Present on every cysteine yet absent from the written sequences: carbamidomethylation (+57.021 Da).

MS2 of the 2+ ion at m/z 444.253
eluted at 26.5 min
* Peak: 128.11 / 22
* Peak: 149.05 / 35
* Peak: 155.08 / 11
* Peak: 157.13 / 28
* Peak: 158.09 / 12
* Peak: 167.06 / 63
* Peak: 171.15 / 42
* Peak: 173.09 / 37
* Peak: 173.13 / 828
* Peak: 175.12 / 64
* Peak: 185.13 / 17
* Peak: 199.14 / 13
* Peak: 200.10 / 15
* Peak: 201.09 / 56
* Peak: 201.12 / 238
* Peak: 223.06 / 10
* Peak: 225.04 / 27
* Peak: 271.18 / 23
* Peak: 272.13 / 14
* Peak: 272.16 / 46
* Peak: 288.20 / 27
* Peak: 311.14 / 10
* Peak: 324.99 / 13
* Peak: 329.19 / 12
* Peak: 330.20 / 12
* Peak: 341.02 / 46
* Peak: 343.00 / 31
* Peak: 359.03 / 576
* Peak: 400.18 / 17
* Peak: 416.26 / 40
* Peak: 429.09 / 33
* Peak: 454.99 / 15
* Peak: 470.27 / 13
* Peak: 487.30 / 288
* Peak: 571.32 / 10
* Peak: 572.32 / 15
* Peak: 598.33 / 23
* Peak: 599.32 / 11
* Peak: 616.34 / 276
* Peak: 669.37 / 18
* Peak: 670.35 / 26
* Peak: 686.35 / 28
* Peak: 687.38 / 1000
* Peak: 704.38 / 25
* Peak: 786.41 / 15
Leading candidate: SLAEAQLR
Certainty: almost certain
Molecular formula: C37H66N12O13 | Theoretical neutral mass: 886.4872 Da | Share of listed intensity explained: 75% | Bonds covered: 6 of 7 | Protein match: Fermitin family homolog 3 (FERMT3, Q86UX7) | Neutral mass: 886.491 Da | Order not shown by the fragments: S1-L2
Ions assigned:
mz,ion
157.13,internal LA-CO
158.09,y_1-NH3
173.09,internal AE-CO
173.13,a_2
175.12,y_1
185.13,internal LA
200.10,internal AQ
201.09,internal AE
201.12,b_2
271.18,y_2-NH3
272.13,internal AEA
272.16,b_3
288.20,y_2
400.18,internal AEAQ
416.26,y_3
470.27,y_4-NH3
487.30,y_4
598.33,y_5-H2O
599.32,y_5-NH3
616.34,y_5
669.37,y_6-H2O
670.35,y_6-NH3
687.38,y_6

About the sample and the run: Species of origin: Homo sapiens. Fragmentation was carried out by HCD.